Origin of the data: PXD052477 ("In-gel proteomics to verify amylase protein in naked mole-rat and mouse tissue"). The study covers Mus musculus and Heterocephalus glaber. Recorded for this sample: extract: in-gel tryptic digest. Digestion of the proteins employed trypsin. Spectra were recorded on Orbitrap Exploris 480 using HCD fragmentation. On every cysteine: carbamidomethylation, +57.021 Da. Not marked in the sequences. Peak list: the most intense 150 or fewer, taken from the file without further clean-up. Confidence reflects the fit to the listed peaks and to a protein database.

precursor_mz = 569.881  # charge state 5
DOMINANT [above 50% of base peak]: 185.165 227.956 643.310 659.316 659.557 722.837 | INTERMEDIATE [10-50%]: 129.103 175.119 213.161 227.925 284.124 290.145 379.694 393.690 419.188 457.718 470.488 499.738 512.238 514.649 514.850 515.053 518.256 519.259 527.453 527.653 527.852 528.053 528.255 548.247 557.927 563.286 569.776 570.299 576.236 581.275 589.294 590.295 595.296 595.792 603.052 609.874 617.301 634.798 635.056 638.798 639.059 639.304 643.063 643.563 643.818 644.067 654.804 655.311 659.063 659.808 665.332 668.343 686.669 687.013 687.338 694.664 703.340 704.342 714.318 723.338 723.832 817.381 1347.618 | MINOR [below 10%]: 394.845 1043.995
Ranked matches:
* VLPGM[+15.9949]HHPIQM[+15.9949]KPADSEKNNAVEDR (99%)
Modifications: oxidation on M5 and oxidation on M11
Calculated monoisotopic mass: 2844.3647 Da
Matched intensity: 45%
Cleavages seen: 13 of 24
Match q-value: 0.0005
Order not fixed by the main ion series: V1-L2, P3-H7, P8-K12, S16-K18
Assigned peaks: y1 = 175.119 | y2 = 290.145 | y3 = 419.188 | y4 = 518.256 | y5 = 589.294 | y6 = 703.340 | y7 = 817.381 | y10^2 = 581.275 | y11^2 = 638.798 | y12 = 1347.618 | y13^2 = 722.837 | y18^3 = 686.669 | y23^5 = 527.453 | b2 = 213.161 | y13-NH3^2 = 714.318 | a2 = 185.165 | internal PAD = 284.124 | internal PGM[+15.9949]HH = 576.236 | y4 iso1 = 519.259 | y23^5 iso1 = 527.653 | y23^5 iso2 = 527.852 | y23^5 iso3 = 528.053 | y5 iso1 = 590.295 | y11^2 iso1 = 639.304 | y6 iso1 = 704.342 | y13^2 iso1 = 723.338